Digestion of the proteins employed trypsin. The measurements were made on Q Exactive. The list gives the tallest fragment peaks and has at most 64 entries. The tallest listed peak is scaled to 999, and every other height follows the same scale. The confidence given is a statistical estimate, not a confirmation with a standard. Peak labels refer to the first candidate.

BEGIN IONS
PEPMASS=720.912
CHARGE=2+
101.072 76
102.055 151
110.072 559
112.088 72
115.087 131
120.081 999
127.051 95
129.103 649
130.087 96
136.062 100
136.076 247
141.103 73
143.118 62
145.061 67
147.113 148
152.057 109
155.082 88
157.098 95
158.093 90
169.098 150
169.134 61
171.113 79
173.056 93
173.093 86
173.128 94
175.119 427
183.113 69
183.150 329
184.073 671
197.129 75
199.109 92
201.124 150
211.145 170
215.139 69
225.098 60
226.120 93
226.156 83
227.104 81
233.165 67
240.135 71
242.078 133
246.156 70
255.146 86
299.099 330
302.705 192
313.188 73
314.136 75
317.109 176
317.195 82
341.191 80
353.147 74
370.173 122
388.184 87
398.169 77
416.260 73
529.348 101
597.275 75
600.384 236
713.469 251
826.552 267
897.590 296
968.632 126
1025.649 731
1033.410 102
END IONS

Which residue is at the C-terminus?
R (arginine).

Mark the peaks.
| m/z | ion |
|---|---|
| 175.119 | y1 +R |
| 246.156 | y2 +A |
| 317.195 | y3 +A |
| 416.260 | y4 +V |
| 529.348 | y5 +L |
| 600.384 | y6 +A |
| 713.469 | y7 +I |
| 826.552 | y8 +L |
| 897.590 | y9 +A |
| 968.632 | y10 +A |
| 1025.649 | y11 +G |
| 173.056 | b2 +DG |
| 317.109 | b4 +SG |
| 158.093 | y1-NH3 |
| 242.078 | b3-H2O |
| 299.099 | b4-H2O |
| 398.169 | b5-H2O |
| 145.061 | a2 |
| 313.188 | GAAL internal |
| 112.088 | immonium R-NH3 |

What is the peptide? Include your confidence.
1. DGSGVGAALIALVAAR, 99%

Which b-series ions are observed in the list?
b2 and b4.